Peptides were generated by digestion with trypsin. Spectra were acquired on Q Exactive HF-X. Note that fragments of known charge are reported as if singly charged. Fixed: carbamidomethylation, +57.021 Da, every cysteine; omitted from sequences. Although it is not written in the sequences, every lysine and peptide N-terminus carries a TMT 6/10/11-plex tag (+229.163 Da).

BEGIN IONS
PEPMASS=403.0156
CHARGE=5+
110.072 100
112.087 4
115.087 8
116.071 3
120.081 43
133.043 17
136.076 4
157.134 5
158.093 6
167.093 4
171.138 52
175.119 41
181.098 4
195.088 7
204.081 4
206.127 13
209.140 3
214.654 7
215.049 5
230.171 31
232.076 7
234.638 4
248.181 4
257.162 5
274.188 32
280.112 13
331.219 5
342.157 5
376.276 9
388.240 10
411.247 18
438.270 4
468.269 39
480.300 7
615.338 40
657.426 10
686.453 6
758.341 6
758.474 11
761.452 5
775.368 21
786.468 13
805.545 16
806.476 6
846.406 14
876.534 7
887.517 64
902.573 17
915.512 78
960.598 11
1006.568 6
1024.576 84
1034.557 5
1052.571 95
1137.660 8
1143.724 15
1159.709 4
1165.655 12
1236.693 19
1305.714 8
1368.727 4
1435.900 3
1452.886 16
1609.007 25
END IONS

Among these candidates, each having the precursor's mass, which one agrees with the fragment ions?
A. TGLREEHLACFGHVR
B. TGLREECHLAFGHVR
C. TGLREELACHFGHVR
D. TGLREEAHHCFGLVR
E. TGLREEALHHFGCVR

A, that is, TGLREEHLACFGHVR.

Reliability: 99%
Explained peaks: y(1) = 175.119, y(2) = 274.188, y(3) = 411.247, y(3)^2+ = 206.127, y(4) = 468.269, y(4)^2+ = 234.638, y(5) = 615.338, y(6) = 775.368, y(7) = 846.406, b(1) = 331.219, b(2) = 388.240, b(4) = 657.426, b(5) = 786.468, b(6) = 915.512, b(7) = 1052.571, b(8) = 1165.655, b(9) = 1236.693, y(1)-17 = 158.093, y(2)-17 = 257.162, y(6)-17 = 758.341, b(7)-18 = 1034.557, a(5) = 758.474, a(6) = 887.517, a(7) = 1024.576, a(8) = 1137.660, internal GH-28 = 167.093, internal GH = 195.088, internal AC-28 = 204.081, internal AC = 232.076, internal FGH = 342.157, Imm-H = 110.072, Imm-R-17 = 112.087, Imm-F = 120.081, Imm-C(cam) = 133.043, whole tag = 230.171